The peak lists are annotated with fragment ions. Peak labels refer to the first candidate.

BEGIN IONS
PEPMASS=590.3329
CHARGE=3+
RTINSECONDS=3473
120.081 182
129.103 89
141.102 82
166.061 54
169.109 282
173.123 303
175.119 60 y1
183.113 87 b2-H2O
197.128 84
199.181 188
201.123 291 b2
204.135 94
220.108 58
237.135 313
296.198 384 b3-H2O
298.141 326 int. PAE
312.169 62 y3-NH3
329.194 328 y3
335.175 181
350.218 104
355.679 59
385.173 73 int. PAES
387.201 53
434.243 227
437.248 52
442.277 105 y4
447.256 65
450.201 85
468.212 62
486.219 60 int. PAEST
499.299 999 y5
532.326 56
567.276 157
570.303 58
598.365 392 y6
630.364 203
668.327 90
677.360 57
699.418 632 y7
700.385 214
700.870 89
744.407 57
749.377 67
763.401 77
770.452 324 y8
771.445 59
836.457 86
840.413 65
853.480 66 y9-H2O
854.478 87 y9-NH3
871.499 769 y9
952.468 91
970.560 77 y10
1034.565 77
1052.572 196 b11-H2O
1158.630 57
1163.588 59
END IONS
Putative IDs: {"ISIPAESTVTATVGIGPR": 0.99}
Formula: C77H133N21O26
Share of listed intensity explained: 56%
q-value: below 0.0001
Source protein: Ohr, organic hydroperoxide resistance protein (ohr, Q579A6)
Residues: 71-88
Observed mass: 1767.977 Da
Order not fixed by the main ion series: I1-S2, I3-T8, G16-P17
Probably co-isolated: VHLSLTANPSHLEIVNPVVMGK (4+, m/z 589.58): 204.135 -> y2, 237.135 -> b2, 335.175 -> y3, 350.218 -> b3, 434.243 -> y4, 437.248 -> b4, 630.364 -> y6, 744.407 -> y7, 836.457 -> b8

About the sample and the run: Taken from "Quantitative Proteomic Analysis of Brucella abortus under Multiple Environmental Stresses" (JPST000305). Organism(s): Brucella abortus. Sample conditions: strain: 104-M; material: cells. Digestion enzyme: trypsin. The experiment used Q Exactive as its mass spectrometer.